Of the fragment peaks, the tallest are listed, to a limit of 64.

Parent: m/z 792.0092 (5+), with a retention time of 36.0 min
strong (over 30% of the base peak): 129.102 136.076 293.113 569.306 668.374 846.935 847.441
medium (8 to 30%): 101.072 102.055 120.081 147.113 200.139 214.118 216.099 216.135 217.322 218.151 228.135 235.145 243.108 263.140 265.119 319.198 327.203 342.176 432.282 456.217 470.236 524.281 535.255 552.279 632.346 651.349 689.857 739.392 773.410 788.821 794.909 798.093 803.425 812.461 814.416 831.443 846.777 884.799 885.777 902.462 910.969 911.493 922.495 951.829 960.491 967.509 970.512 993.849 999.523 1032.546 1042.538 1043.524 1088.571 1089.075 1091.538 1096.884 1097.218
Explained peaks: y1 +K (147.113), y2 +A (218.151), y3 +T (319.198), y4 +L (432.282), y8 (812.461), y12^2 (632.346), y13^2 +D (689.857), y14^2 +V (739.392), y15^2 +Q (803.425), y16^2 +S (846.935), y17^2 +Q (910.969), y18^2 +I (967.509), y20^2 +LE (1088.571), y23^3 +FSK (846.777), y24^3 +N (884.799), y25^3 +L (922.495), y27^3 +GS (970.512), y28^3 +S (999.523), y29^3 +E (1042.538), y30^3 +Y (1096.884), b2 +VN (214.118), b3 +Q (342.176), b4 +N (456.217), b5 +L (569.306), b6 +V (668.374), b7 +Y (831.443), b8 +E (960.491), y1-H2O (129.102), y2-H2O (200.139), y15-NH3^2 (794.909), y17-NH3^2 (902.462), b5-NH3 (552.279), b6-NH3 (651.349), b7-NH3 (814.416), QS internal (216.099), SK internal (216.135), NL internal (228.135), VY-CO internal (235.145), NQ internal (243.108), VY internal (263.140), YE-CO internal (265.119), YE internal (293.113), NLV internal (327.203), NQNL internal (470.236), Imm-Q (101.072), Imm-E (102.055), Imm-F (120.081), Imm-Y (136.076), y16^2 M+1 (847.441), y20^2 M+1 (1089.075), y30^3 M+1 (1097.218)
Leading candidate: VNQNLVYESGSLNFSKLEIQSQVDSQHVGHSVLTAK
Est. probability: 0.99
Modifications: none
Chemical formula: C172H275N49O58
Theoretical neutral mass: 3955.0076 Da
Mass error: +0.5 ppm
Explained intensity: 87%
Backbone bonds with an ion: 24 of 35
Protein match: Apolipoprotein B-100 (APOB, P04114)
Order not shown by the fragments: V1-N2, G10-S11, F14-K16, L17-E18, S25-V28, G29-V32

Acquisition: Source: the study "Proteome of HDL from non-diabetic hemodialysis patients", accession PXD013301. The sample originates from Homo sapiens. Recorded for this sample: material: HDL from plasma; clinical group: hemodialysis, non-diabetic. Protein cleavage by trypsin. Spectra were acquired on Q Exactive.